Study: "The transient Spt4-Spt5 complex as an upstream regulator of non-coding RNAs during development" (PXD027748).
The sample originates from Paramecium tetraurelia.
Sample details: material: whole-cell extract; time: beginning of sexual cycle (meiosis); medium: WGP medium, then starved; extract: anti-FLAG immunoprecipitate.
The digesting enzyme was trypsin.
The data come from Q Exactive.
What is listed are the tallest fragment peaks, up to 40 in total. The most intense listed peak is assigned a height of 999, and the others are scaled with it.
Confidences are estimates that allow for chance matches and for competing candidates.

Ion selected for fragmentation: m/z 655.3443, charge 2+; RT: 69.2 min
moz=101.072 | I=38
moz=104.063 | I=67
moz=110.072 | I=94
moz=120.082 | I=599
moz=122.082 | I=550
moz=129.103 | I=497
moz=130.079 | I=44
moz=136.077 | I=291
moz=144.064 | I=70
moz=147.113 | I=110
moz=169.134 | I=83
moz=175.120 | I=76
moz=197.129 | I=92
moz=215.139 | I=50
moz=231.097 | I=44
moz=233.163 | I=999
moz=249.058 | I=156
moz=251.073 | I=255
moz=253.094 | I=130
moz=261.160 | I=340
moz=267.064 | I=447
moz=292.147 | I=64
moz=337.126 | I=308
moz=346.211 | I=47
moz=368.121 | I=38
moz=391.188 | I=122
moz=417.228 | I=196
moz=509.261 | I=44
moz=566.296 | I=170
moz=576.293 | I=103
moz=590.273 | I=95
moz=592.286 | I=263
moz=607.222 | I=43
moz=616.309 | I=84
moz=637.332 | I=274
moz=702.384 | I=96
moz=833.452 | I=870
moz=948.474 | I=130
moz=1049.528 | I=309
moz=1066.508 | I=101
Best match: FITDPVAGYQAK
Probability: 0.99
Not ruled out: none
Elemental formula: C61H92N14O18; Error: +2.0 ppm; Intensity explained: 62%; Bonds covered: 7 of 11; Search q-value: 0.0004; Order not fixed by the main ion series: F1-I2, P5-V6, G8-Y9, Q10-A11
Peak labels:
moz=101.072 | I=38 | label=imm(Q)
moz=104.063 | I=67 | label=n/a
moz=110.072 | I=94 | label=n/a
moz=120.082 | I=599 | label=imm(F)
moz=122.082 | I=550 | label=n/a
moz=129.103 | I=497 | label=y_1-H2O
moz=130.079 | I=44 | label=n/a
moz=136.077 | I=291 | label=imm(Y)
moz=144.064 | I=70 | label=n/a
moz=147.113 | I=110 | label=y_1
moz=169.134 | I=83 | label=PV-CO internal
moz=175.120 | I=76 | label=n/a
moz=197.129 | I=92 | label=PV internal
moz=215.139 | I=50 | label=IT internal
moz=231.097 | I=44 | label=n/a
moz=233.163 | I=999 | label=a_2
moz=249.058 | I=156 | label=n/a
moz=251.073 | I=255 | label=n/a
moz=253.094 | I=130 | label=n/a
moz=261.160 | I=340 | label=b_2
moz=267.064 | I=447 | label=n/a
moz=292.147 | I=64 | label=n/a
moz=337.126 | I=308 | label=n/a
moz=346.211 | I=47 | label=y_3
moz=368.121 | I=38 | label=n/a
moz=391.188 | I=122 | label=n/a
moz=417.228 | I=196 | label=y_8++
moz=509.261 | I=44 | label=n/a
moz=566.296 | I=170 | label=y_5
moz=576.293 | I=103 | label=n/a
moz=590.273 | I=95 | label=n/a
moz=592.286 | I=263 | label=n/a
moz=607.222 | I=43 | label=n/a
moz=616.309 | I=84 | label=PVAGYQ internal
moz=637.332 | I=274 | label=y_6
moz=702.384 | I=96 | label=n/a
moz=833.452 | I=870 | label=y_8
moz=948.474 | I=130 | label=y_9
moz=1049.528 | I=309 | label=y_10
moz=1066.508 | I=101 | label=n/a